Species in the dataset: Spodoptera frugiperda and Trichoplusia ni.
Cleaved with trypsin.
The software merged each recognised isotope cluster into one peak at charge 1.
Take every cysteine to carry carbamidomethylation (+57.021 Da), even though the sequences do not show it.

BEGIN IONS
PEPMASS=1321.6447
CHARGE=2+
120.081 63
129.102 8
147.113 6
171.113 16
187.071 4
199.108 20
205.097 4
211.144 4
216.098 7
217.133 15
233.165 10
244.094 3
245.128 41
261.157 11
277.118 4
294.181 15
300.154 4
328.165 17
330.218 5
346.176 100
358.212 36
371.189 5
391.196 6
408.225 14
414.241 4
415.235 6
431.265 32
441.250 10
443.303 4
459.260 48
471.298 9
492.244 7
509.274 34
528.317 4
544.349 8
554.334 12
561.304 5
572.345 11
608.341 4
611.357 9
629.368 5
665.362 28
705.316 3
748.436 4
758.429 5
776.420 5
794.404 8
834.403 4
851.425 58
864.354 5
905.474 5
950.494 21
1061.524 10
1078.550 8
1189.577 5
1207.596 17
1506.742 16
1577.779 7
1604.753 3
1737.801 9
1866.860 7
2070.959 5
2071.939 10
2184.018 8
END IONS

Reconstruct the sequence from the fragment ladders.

The neutral mass is 2641.275 Da for the 2+ precursor at m/z 1321.6447.

The y-ion series, read from the C-terminus, with a start of 19.018 (water plus a proton):
y1 147.113: +128.095 = K
y2 294.181: +147.068 = F
y3 408.225: +114.044 = N
y4 509.274: +101.049 = T
y5 608.341: +99.067 = V
y6 665.362: +57.021 = G
y7 794.404: +129.042 = E
y8 851.425: +57.021 = G
y9 950.494: +99.069 = V
y10 1078.550: +128.056 = Q
y11 1207.596: +129.046 = E
y? 1506.742: +299.146 = a gap that fits L/I + W (order open)
y? 1577.779: +71.037 = A
y? 1737.801: +160.022 = C(+57.02)
y? 1866.860: +129.059 = E
y? 2070.959: +204.099 = a gap that fits F + G (order open)
End of the y ladder to MH+: 571.32 = a gap of unknown composition

Reading the b ions from the N-terminus, with a proton (1.007) as the start:
b2 199.108: +198.101 = a gap that fits P + T (order open)
b3 346.176: +147.068 = F
b4 459.260: +113.084 = L/I
b5 572.345: +113.085 = L/I
b6 629.368: +57.023 = G
b8 905.474: +276.106 = a gap that fits E + F (order open)

Across the two ladders, b 629.368 to the complement of y 1866.860: 147.06 = F

Together the steps give [198.101 Da]FLLGFECA[299.146 Da]EQVGEGVTNFK, with each open stretch written as its mass. Mass does not tell L from I, so L stands for either.

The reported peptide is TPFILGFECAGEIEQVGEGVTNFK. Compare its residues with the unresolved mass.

TP weighs 198.100, for the gap of 198.101.
GEI weighs 299.148, for the gap of 299.146.
Total: 2641.273 Da calculated, 2641.275 Da from the precursor.

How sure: 0.99
Peak labels: 120.08: imm F, 129.10: y1-H2O+, 147.11: y1+, 171.11: a2+, 187.07: internal GE, 199.11: b2+, 205.10: internal GF, 216.10: internal TN, 217.13: internal PF-CO, 244.09: internal GEG, 245.13: internal PF, 277.12: internal FE, 294.18: y2+, 300.15: internal GEI, 328.17: b3-H2O+, 346.18: b3+, 358.21: internal PFI, 391.20: y3-NH3+, 408.23: y3+, 431.27: a4+, 441.25: b4-H2O+, 459.26: b4+, 471.30: internal PFIL, 492.24: y4-NH3+, 509.27: y4+, 528.32: internal PFILG, 544.35: a5+, 554.33: b5-H2O+, 572.35: b5+, 608.34: y5+, 611.36: b6-H2O+, 629.37: b6+, 665.36: y6+, 758.43: b7-H2O+, 794.40: y7+, 834.40: y8-NH3+, 851.43: y8+, 905.47: b8+, 950.49: y9+, 1061.52: y10-NH3+, 1078.55: y10+, 1189.58: y11-H2O+, 1207.60: y11+, 1506.74: y14+, 1577.78: y15+, 1737.80: y16+, 1866.86: y17+, 2070.96: y19+, 2184.02: y20+